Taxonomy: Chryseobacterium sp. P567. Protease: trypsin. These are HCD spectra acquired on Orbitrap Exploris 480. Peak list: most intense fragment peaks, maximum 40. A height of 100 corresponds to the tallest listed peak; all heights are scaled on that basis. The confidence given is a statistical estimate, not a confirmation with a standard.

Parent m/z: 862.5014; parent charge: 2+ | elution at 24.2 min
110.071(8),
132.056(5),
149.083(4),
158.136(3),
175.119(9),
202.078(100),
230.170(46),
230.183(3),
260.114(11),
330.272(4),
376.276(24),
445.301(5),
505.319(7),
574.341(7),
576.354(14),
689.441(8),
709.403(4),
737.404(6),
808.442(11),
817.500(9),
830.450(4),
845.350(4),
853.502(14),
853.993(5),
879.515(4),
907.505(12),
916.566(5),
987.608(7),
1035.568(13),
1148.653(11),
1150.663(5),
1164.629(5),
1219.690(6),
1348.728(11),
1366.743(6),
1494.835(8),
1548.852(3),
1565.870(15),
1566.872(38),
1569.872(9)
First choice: K[TMT6plex]SEYAVQLAEK[TMT6plex] (likely, 80%); or [TMT6plex]-KSEYAVQLAEK[TMT6plex] (unlikely, 20%)
The peaks do not settle the modification site.
Annotation, assuming the first: 230.170 -> intact tag, 330.272 -> a1, 376.276 -> y1, 445.301 -> b2, 505.319 -> y2, 574.341 -> b3, 576.354 -> y3, 689.441 -> y4, 737.404 -> b4, 808.442 -> b5, 817.500 -> y5, 853.502 -> prec-H2O++, 853.993 -> prec-NH3++, 879.515 -> a6, 907.505 -> b6, 916.566 -> y6, 987.608 -> y7, 1035.568 -> b7, 1148.653 -> b8, 1150.663 -> y8, 1219.690 -> b9, 1348.728 -> b10, 1366.743 -> y10